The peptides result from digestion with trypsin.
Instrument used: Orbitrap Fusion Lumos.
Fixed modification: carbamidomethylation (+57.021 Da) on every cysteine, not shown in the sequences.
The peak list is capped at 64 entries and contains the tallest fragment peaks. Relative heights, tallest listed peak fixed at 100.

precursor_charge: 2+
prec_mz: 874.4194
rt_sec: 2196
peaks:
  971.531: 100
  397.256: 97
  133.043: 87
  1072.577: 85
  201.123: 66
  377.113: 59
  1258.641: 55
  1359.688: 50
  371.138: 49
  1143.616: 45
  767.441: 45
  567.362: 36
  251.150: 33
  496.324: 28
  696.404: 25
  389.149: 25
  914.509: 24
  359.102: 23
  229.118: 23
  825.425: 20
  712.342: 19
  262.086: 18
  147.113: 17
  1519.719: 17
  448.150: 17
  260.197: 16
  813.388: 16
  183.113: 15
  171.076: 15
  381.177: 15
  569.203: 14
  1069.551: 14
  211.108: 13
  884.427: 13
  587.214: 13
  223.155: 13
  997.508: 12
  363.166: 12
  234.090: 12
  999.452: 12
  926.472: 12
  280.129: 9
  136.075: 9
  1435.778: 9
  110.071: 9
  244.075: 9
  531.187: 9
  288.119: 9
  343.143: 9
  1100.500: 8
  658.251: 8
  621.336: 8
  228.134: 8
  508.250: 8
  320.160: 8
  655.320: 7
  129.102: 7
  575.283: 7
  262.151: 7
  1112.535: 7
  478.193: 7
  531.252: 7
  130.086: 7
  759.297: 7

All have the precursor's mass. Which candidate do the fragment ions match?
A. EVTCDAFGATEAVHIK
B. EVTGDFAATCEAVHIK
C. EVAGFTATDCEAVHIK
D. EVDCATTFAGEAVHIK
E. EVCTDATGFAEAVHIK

E fits best.

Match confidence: 99%
Fragment ions: 110.071 [imm. H], 129.102 [y1-H2O], 130.086 [y1-NH3], 133.043 [imm. C(cam)], 147.113 [y1], 201.123 [a2], 211.108 [b2-H2O], 223.155 [HI-CO internal], 229.118 [b2], 234.090 [CT-CO internal], 244.075 [CT-H2O internal], 251.150 [HI internal], 260.197 [y2], 262.086 [CT internal], 288.119 [TDA internal], 359.102 [CTD-H2O internal], 371.138 [b3-H2O], 377.113 [CTD internal], 389.149 [b3], 397.256 [y3], 448.150 [CTDA internal], 496.324 [y4], 567.362 [y5], 587.214 [b5-H2O], 658.251 [b6-H2O], 696.404 [y6], 759.297 [b7-H2O], 767.441 [y7], 914.509 [y8], 971.531 [y9], 1072.577 [y10], 1143.616 [y11], 1258.641 [y12], 1359.688 [y13], 1519.719 [y14]